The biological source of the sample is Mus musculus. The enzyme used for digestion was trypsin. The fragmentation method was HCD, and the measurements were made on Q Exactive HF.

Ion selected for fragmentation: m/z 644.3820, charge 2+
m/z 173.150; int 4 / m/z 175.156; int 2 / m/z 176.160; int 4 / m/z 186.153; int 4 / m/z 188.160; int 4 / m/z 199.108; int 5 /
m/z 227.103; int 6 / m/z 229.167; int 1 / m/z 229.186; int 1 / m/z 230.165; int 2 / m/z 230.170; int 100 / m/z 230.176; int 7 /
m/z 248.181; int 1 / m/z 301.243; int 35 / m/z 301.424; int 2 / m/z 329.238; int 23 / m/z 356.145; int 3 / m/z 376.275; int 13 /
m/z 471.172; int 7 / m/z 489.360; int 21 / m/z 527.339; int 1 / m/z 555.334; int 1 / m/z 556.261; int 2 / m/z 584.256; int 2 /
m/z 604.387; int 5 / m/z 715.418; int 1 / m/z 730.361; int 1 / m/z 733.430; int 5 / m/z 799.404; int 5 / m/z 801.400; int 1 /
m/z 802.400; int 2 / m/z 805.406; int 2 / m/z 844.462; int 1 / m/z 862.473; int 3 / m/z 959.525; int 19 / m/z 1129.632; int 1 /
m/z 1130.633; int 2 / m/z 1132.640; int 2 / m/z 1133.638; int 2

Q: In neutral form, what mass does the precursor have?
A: Applying (m/z − 1.00728) × 2 yields 1286.749 Da.

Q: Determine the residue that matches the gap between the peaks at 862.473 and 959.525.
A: The gap comes to 97.052. The residue that fits is proline (P), residue mass 97.053.

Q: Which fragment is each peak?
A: 199.11 internal PE-CO, 227.10 internal PE, 230.17 tag ion, 301.24 a1, 329.24 b1, 356.15 internal PEE, 376.28 y1, 471.17 internal PEED, 489.36 y2, 527.34 a3, 555.33 b3, 584.26 internal PEEDL, 604.39 y3, 715.42 y4-H2O, 733.43 y4, 799.40 b5, 844.46 y5-H2O, 862.47 y5, 959.53 y6

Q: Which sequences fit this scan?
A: (+229.16)-VPEEDLK(+229.16)
P(correct): 99%

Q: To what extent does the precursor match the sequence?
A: Since the calculated m/z is 644.3817, the error works out to +0.5 ppm.

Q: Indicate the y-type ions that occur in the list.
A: y1, y2, y3, y4, y5 and y6.